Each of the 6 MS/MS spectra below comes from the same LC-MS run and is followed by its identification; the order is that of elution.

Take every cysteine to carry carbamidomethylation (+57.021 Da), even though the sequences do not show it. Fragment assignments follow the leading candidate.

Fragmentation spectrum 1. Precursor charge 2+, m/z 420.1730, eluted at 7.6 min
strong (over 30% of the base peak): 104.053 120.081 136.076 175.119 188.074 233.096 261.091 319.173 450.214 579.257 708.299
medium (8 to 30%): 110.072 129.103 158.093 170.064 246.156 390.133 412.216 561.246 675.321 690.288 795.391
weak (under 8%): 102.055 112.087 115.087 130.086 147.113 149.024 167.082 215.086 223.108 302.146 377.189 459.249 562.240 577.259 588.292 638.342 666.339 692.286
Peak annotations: y1 +R at 175.12; y3 +GS at 319.17; y4 +M at 450.21; y5 +E at 579.26; y6 +E at 708.30; b2 +ME at 261.09; b3 +E at 390.13; y1-NH3 at 158.09; y3-NH3 at 302.15; y5-H2O at 561.25; y6-H2O at 690.29; a2 at 233.10; Imm-E at 102.06; Imm-M at 104.05; Imm-R-NH3 at 112.09
Ranking:
#1 MEEMGSR [99%]
Modified residues: none; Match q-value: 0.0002; Order not shown by the fragments: G5-S6

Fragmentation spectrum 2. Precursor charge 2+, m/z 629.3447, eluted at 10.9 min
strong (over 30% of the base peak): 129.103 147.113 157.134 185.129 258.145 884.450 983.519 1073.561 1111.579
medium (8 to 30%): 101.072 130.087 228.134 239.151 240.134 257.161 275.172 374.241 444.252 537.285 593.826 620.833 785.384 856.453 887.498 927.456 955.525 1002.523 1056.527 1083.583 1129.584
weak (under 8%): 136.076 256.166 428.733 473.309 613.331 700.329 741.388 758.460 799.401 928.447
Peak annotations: y1 +K at 147.11; y2 +Q at 275.17; y3 +V at 374.24; y4 +V at 473.31; y6 +RE at 758.46; y7 +E at 887.50; y7²⁺ at 444.25; y8 +D at 1002.52; y9 +A at 1073.56; y9²⁺ at 537.29; y10²⁺ +L at 593.83; b2 +AL at 185.13; b3 +A at 256.17; b7 at 785.38; b8 +V at 884.45; b9 +V at 983.52; b10 +Q at 1111.58; y1-H2O at 129.10; y1-NH3 at 130.09; y2-H2O at 257.16; y2-NH3 at 258.15; y9-NH3 at 1056.53; a2 at 157.13; a8 at 856.45; a9 at 955.53; a10 at 1083.58; precursor-NH3²⁺ at 620.83; VQ internal at 228.13; Imm-Q at 101.07
Ranking:
#1 ALADEREVVQK [99%]
Modified residues: none; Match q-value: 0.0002; Order not shown by the fragments: R6-E7

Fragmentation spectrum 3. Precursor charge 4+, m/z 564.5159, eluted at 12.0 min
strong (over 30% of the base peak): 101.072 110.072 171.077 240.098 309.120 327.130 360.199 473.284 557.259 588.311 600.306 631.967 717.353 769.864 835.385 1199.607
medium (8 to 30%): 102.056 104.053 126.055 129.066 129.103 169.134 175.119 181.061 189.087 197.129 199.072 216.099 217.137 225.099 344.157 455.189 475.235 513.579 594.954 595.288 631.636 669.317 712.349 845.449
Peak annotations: y1 +R at 175.12; y3 +GQ at 360.20; y4 +I at 473.28; y5 +D at 588.31; y6 +E at 717.35; y7 +K at 845.45; y10 +PEQ at 1199.61; y10²⁺ at 600.31; y12²⁺ +SH at 712.35; y12³⁺ at 475.24; y13³⁺ +D at 513.58; y14²⁺ +M at 835.39; y14³⁺ at 557.26; y15³⁺ +L at 594.95; b2-H2O at 199.07; b3-H2O at 327.13; b4-H2O at 455.19; a1 at 102.06; a2 at 189.09; SQ internal at 216.10; SH internal at 225.10; SQQ internal at 344.16; Imm-Q at 101.07; Imm-M at 104.05; Imm-H at 110.07; y15³⁺ iso1 at 595.29
Ranking:
#1 ESQQLMDSHPEQKEDIGQR [99%]
Modified residues: none; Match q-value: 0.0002; Order not shown by the fragments: E1-Q4, S8-H9, P10-Q12, G17-Q18

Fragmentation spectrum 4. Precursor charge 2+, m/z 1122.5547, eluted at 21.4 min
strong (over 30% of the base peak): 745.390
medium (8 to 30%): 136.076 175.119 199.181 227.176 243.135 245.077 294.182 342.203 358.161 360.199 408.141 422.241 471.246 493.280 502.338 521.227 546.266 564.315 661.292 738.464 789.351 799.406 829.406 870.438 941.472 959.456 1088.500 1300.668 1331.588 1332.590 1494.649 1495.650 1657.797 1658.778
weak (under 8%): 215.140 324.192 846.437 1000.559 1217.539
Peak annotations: y1 +R at 175.12; y4 +TLL at 502.34; y6 +HV at 738.46; y8 +FD at 1000.56; y11 +GQD at 1300.67; y14 +PEM at 1657.80; y14²⁺ at 829.41; b2 +EL at 243.14; b3 +V at 342.20; b3-H2O at 324.19; a2 at 215.14
Ranking:
#1 ELVASSPEMGQDFDHVTLLR [90%]
Modified residues: none; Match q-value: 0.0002; Order not shown by the fragments: E1-L2, A4-S6, P7-M9, G10-D12, F13-D14, H15-V16, T17-L19

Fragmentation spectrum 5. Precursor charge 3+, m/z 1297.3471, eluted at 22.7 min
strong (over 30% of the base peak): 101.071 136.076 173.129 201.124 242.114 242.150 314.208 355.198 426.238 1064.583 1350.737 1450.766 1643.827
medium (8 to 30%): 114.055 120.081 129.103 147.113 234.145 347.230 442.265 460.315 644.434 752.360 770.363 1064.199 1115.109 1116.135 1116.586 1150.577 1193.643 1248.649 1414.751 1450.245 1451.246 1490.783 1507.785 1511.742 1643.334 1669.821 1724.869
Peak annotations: y1 +K at 147.11; y2 +S at 234.15; y3 +L at 347.23; y4 +L at 460.32; y6 +AL at 644.43; y20²⁺ at 1064.58; y21²⁺ +T at 1115.11; y27²⁺ at 1414.75; y33²⁺ at 1643.33; y34²⁺ +Y at 1724.87; b2 +SL at 201.12; b3 +L at 314.21; b4 +Q at 442.27; y1-H2O at 129.10; y14-H2O at 1507.79; a2 at 173.13; LQ internal at 242.15; GVTP internal at 355.20; Imm-Q at 101.07; Imm-Y at 136.08; y33²⁺ iso1 at 1643.83
Ranking:
#1 SLLQYGGSANAESVQGVTPLHLAAQEGHAEMVALLLSK [90%]
Modified residues: none; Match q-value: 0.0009; Order not shown by the fragments: S1-L2, G6-A11, E12-V17, P19-V32, A33-L34

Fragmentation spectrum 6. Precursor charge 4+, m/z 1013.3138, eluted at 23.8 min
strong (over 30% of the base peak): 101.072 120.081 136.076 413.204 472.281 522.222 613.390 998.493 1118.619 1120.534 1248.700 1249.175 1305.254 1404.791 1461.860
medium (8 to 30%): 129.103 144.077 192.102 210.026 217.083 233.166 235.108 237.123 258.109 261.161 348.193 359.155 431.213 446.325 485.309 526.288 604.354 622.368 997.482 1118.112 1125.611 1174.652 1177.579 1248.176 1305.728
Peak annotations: y4 at 485.31; y5 +H at 622.37; y9 at 1125.61; y18²⁺ at 1118.11; y19²⁺ +I at 1174.65; y20²⁺ +F at 1248.18; y23²⁺ +SLI at 1404.79; b4 at 522.22; y1-H2O at 129.10; y12-H2O at 1461.86; a2 at 237.12; IFS internal at 348.19; TQE internal at 359.16; Imm-Q at 101.07; Imm-F at 120.08; Imm-Y at 136.08; y18²⁺ iso1 at 1118.62
Ranking:
#1 YTQEIFSFLISLIFIYETFSKLIKIFQDHPLQK [90%]
Modified residues: none; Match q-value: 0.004; Order not shown by the fragments: Y1-E4, I5-I10, S11-I13, Y16-K24, I25-D28, P30-K33

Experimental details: Digested with trypsin. Instrument: Q Exactive Plus.